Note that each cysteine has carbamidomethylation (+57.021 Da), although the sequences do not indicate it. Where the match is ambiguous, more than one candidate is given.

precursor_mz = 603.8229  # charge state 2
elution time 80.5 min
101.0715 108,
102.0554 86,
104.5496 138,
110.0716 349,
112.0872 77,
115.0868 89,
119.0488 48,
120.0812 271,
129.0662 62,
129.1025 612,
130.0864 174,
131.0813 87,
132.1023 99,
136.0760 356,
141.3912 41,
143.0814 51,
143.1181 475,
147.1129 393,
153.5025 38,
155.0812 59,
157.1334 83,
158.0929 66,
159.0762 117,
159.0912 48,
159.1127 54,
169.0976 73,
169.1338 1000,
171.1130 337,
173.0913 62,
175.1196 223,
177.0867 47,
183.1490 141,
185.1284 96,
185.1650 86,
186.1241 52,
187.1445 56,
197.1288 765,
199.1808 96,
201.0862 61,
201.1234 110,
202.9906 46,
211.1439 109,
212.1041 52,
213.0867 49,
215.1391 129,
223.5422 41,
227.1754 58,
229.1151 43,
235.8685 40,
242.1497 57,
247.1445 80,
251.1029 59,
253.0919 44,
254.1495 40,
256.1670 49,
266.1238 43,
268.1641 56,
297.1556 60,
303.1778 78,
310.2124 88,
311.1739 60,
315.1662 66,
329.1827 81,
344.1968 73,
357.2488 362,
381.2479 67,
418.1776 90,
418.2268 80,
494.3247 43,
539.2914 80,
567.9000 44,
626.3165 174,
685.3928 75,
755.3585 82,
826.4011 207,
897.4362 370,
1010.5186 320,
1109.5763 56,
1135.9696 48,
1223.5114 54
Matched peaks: a2 at 169.1338, b2 at 197.1288, y7 at 897.4362, immonium H at 110.0716, y8 at 1010.5186, y1 at 175.1196, y6 at 826.4011, y4 at 626.3165, immonium Q at 101.0715, b3 at 310.2124, immonium E at 102.0554, y5 at 755.3585, y2 at 303.1778, immonium R-NH3 at 112.0872, b4 at 381.2479, y1-NH3 at 158.0929, y9 at 1109.5763, int. IAA at 256.1670, immonium W at 159.0912
Peptide: PVIAAEWHQR - 0.99
Modifications: none; Precursor mass error: +0.6 ppm; Intensity explained: 39%; Protein: sn-glycerol-3-phosphate-binding periplasmic protein UgpB (L490_3039, A0ABR4REG5); Observed mass: 1205.631 Da; Stretches of unproven order: W7-H8

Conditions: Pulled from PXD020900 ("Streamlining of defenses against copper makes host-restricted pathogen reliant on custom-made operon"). Sample: Bordetella bronchiseptica. Experimental condition: material: cells; medium: Stainer-Scholte medium. The digesting enzyme was trypsin. These spectra were measured on Q Exactive.